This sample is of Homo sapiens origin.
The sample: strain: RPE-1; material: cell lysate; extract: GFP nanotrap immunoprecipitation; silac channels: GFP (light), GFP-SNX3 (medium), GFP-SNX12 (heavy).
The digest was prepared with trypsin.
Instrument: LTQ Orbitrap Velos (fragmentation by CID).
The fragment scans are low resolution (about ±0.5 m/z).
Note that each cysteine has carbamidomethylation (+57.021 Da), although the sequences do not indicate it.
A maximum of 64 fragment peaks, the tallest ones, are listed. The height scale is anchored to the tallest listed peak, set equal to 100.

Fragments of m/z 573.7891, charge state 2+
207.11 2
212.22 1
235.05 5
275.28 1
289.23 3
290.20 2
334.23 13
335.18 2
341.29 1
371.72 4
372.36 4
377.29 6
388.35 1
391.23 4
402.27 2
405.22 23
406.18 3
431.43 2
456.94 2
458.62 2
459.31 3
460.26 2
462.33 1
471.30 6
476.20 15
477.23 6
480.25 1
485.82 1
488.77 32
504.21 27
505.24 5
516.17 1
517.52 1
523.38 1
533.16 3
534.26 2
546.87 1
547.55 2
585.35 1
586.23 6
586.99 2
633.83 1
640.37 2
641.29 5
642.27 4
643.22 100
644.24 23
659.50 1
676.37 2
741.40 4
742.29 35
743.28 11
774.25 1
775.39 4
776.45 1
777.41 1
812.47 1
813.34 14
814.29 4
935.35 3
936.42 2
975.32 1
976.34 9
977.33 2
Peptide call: GIYAVGDVCGK[Label:13C(6)15N(2)]
Assignment confidence: 99%
Other candidates: n/a
Modifications: a heavy SILAC label on K11; Formula: C43[13C]6H79N11[15N]2O16S; Precursor error: +0.5 ppm; Matched intensity: 81%; Cleavages seen: 8 of 10; Protein's organism: Homo sapiens; Order not fixed by the main ion series: G1-I2, G10-K11
Interpreted peaks: 643.22 y6, 742.29 y7, 488.77 y9++, 504.21 b5, 644.24 y6 iso1, 405.22 b4, 476.20 a5, 813.34 y8, 334.23 b3, 743.28 y7 iso1, 976.34 y9, 586.23 y5, 377.29 a4, 471.30 y4, 505.24 b5 iso1, 814.29 y8 iso1, 775.39 b8, 371.72 y7++, 406.18 b4 iso1, 935.35 b9, 936.42 b9 iso1, 977.33 y9 iso1, 676.37 b7, 776.45 b8 iso1